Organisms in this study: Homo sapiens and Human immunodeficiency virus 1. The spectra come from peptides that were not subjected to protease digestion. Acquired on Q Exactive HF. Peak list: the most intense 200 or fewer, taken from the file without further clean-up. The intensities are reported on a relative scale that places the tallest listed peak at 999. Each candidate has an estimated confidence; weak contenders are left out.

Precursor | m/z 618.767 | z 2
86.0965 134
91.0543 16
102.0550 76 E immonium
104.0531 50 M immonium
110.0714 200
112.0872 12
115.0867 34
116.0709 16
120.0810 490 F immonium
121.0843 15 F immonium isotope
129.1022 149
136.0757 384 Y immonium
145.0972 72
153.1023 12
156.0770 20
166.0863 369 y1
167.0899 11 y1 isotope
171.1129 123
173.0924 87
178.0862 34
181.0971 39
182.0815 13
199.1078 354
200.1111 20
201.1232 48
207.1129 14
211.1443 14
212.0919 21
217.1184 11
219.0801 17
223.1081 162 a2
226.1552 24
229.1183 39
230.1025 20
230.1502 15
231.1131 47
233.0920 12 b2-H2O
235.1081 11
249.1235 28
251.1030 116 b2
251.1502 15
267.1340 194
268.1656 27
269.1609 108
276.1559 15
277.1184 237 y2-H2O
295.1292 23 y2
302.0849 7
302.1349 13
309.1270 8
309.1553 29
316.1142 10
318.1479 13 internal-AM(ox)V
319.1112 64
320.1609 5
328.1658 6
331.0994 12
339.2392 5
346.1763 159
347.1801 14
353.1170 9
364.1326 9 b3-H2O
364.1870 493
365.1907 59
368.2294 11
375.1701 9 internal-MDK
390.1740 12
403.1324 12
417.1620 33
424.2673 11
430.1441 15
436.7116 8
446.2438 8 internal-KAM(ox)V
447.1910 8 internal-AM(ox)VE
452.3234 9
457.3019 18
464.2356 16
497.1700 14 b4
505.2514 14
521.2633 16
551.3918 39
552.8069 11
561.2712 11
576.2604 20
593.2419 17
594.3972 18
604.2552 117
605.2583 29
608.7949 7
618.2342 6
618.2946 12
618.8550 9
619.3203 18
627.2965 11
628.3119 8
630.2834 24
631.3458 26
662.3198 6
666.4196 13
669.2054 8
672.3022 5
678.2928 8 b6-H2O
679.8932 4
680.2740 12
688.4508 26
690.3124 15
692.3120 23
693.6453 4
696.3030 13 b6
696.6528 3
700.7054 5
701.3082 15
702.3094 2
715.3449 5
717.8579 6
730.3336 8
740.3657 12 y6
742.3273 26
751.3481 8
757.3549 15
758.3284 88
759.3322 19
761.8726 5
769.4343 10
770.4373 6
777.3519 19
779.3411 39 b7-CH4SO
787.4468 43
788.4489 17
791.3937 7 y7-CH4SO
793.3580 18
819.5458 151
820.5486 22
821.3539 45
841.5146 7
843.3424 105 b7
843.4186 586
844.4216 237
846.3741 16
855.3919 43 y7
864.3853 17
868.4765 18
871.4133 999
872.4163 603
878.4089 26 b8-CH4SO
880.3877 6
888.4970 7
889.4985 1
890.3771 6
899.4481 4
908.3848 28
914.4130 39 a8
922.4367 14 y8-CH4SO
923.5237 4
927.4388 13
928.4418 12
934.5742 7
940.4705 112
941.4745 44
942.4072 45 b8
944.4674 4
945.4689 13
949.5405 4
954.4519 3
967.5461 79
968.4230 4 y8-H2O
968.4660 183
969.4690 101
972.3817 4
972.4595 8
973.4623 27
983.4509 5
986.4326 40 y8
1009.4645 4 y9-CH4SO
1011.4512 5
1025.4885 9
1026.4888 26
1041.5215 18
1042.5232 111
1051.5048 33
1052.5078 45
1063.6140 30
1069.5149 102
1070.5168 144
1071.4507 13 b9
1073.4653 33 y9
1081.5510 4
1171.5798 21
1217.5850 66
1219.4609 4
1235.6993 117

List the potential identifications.
YSMDKAM(ox)VEF
Estimated probability: 0.99

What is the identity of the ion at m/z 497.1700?
The peak at m/z 497.1700 is the ion b4, which here means the first 4 residues (YSMD), charge 1+.

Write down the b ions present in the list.
b2, b4, b6, b7, b8 and b9.

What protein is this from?
E3 SUMO-protein ligase NSE2 (NSMCE2, Q96MF7, Homo sapiens), residues 59 to 68.